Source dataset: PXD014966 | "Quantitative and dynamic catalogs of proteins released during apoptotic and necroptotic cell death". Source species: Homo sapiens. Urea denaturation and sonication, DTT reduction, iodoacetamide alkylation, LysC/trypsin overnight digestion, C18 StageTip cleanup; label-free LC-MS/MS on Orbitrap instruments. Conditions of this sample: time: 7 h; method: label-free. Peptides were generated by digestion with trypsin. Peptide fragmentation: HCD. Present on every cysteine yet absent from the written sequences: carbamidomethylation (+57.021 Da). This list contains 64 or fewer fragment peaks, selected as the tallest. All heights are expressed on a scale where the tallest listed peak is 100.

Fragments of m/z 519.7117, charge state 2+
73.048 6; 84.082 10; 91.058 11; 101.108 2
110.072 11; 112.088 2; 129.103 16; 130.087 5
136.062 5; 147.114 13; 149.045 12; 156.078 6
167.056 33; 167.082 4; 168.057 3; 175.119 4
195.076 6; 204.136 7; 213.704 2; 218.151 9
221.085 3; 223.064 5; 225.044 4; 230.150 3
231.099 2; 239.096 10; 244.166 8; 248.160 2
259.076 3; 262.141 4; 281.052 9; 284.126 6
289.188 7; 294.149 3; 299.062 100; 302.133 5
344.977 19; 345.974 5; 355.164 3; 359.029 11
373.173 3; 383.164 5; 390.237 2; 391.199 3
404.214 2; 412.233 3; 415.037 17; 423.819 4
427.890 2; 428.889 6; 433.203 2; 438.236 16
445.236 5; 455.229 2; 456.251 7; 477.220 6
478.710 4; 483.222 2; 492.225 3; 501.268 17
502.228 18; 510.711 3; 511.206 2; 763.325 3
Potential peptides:
1. QM(ox)DTNNDGK, 90%
Chemical formula: C38H63N13O19S; Theoretical neutral mass: 1037.4084 Da; Mass error: +0.4 ppm; Intensity explained: 14%; Bonds covered: 4 of 8; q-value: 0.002; Measured neutral mass: 1037.409 Da; Order not fixed by the main ion series: Q1-M2, D3-N5, N6-D7
Matched peaks: 84.082 imm(K-NH3), 101.108 imm(K), 129.103 y1-H2O, 130.087 y1-NH3, 147.114 y1, 204.136 y2, 259.076 b2-NH3, 302.133 y3-NH3, 433.203 y4, 510.711 precursor-H2O++, 511.206 precursor-NH3++, 763.325 y7